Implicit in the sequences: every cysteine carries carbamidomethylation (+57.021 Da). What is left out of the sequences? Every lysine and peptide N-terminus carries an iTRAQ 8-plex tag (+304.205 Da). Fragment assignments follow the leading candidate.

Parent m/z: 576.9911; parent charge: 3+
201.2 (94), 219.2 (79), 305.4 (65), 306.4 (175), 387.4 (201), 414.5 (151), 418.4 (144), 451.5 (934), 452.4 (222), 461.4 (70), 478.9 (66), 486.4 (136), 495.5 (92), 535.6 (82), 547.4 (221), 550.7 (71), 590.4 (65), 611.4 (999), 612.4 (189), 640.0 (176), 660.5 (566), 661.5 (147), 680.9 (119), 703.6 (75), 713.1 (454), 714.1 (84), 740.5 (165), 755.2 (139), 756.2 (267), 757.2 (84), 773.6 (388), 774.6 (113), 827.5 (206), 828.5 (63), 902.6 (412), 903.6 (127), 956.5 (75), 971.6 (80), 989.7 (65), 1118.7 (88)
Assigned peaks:
m/z 451.5: y1 +K
m/z 611.4: y2 +C
m/z 306.4: y2++
m/z 740.5: y3 +E
m/z 827.5: y4 +S
m/z 414.5: y4++
m/z 956.5: y5 +E
m/z 478.9: y5++
m/z 535.6: y6++ +L
m/z 418.4: b1 +I
m/z 547.4: b2 +E
m/z 660.5: b3 +I
m/z 773.6: b4 +L
m/z 387.4: b4++
m/z 902.6: b5 +E
m/z 989.7: b6 +S
m/z 495.5: b6++
m/z 1118.7: b7 +E
m/z 640.0: b8++ +C
m/z 971.6: b6-H2O
m/z 486.4: b6-H2O++
m/z 452.4: y1 iso1
m/z 612.4: y2 iso1
m/z 661.5: b3 iso1
m/z 774.6: b4 iso1
m/z 828.5: y4 iso1
m/z 903.6: b5 iso1
Interpretation: IEILESECK (confident)
Molecular formula: C61[13C]14H129N17[15N]2O24S; Precursor mass error: -4.3 ppm; Explained intensity: 79%; Bond coverage: 8 of 8; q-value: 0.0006

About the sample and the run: The sample was sourced from Rattus rattus. Rat INS-1E insulinoma cells were treated with palmitate or thapsigargin over a time course (0, 4, 16, 24 h) in biological duplicate, each set labelled with iTRAQ 8-plex. The study maps the beta-cell proteome response to lipotoxicity and ER stress. Experimental condition: material: INS-1E insulinoma cells; strain: INS-1E. Digestion protease: trypsin. For these measurements the instrument was LTQ Orbitrap Velos and fragmentation was done by CID. Fragment masses are of low resolution, good to about 0.5 m/z.